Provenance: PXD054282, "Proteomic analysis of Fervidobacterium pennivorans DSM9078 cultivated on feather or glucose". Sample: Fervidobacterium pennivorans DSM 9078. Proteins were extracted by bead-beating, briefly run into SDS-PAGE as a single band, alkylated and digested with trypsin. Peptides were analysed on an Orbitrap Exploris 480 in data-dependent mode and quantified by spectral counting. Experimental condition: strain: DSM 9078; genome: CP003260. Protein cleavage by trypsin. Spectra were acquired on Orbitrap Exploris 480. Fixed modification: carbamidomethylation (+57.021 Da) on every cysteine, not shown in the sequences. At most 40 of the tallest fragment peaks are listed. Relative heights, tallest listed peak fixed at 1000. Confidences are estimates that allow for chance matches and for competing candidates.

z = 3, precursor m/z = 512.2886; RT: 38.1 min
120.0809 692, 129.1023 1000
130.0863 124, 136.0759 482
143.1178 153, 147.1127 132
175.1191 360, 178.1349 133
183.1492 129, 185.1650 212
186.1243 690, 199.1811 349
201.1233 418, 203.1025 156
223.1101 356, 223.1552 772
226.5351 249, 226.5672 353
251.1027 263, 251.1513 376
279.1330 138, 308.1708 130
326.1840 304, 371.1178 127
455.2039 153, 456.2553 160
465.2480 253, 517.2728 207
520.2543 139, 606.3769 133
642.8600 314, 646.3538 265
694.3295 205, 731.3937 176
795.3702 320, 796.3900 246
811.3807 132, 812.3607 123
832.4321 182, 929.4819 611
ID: HIGIGKPWDLDRK
Assignment confidence: 99%
Calculated monoisotopic mass: 1533.8416 Da; Precursor error: +1.5 ppm; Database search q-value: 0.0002; Source protein: Glucose-1-phosphate adenylyltransferase (glgC, H9U9N4); Protein's organism: Fervidobacterium pennivorans
Matched peaks:
147.11,y1
646.35,y5
832.43,y6
929.48,y7
465.25,y7^2
642.86,y11^2
251.15,b2
308.17,b3
606.38,b6
129.10,y1-H2O
130.09,y1-NH3
223.16,a2